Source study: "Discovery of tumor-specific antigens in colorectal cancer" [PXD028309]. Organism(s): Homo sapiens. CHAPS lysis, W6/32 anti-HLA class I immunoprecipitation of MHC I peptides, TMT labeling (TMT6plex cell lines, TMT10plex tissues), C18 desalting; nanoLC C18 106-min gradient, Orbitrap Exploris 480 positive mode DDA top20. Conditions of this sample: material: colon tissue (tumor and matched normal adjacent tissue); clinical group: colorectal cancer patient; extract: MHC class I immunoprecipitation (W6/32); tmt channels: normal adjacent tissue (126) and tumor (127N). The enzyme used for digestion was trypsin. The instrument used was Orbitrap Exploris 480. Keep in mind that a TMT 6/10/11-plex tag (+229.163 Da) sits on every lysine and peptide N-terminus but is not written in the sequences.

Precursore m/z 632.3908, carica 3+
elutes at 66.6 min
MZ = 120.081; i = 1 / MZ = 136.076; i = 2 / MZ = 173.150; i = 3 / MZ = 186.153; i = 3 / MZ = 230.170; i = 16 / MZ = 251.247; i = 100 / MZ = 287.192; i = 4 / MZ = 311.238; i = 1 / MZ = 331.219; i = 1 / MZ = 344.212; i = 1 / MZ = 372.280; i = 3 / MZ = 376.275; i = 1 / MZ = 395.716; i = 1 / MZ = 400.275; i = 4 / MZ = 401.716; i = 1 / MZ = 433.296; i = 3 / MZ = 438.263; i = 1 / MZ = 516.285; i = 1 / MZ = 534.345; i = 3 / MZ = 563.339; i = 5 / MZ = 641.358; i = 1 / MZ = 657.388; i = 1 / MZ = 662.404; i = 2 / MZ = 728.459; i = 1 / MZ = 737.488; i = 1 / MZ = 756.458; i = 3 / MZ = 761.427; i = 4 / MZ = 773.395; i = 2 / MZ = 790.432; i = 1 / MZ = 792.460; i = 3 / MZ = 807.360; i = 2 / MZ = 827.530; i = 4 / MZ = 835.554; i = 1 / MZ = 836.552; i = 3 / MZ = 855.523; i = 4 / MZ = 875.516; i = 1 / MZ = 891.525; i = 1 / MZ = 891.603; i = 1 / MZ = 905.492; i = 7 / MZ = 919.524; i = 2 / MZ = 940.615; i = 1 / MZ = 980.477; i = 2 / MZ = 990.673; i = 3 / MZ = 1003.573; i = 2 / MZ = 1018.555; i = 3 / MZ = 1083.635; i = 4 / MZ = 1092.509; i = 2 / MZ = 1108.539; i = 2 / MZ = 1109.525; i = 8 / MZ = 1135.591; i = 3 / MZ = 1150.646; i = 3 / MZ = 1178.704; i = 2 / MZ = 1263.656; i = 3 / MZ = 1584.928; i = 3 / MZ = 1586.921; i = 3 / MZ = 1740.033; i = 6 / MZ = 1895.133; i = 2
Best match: GIYVQDVKTGK (prob. 99%)
Molecular formula: C78[13C]12H150N17[15N]3O23; Monoisotopic mass: 1894.1496 Da; Mass error: +0.5 ppm; Matched intensity: 21%; Bonds covered: 9 of 10; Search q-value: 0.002; Protein: Major vault protein (MVP, Q14764); Precursor neutral mass: 1894.151 Da; Residues whose order the peaks leave open: Q5-D6
Peak assignments: immonium Y at 136.076; cleaved tag at 230.170; b1 at 287.192; a2 at 372.280; y1 at 376.275; b2 at 400.275; y2 at 433.296; y3 at 534.345; b3 at 563.339; b4 at 662.404; y4 at 891.603; b6 at 905.492; y5 at 990.673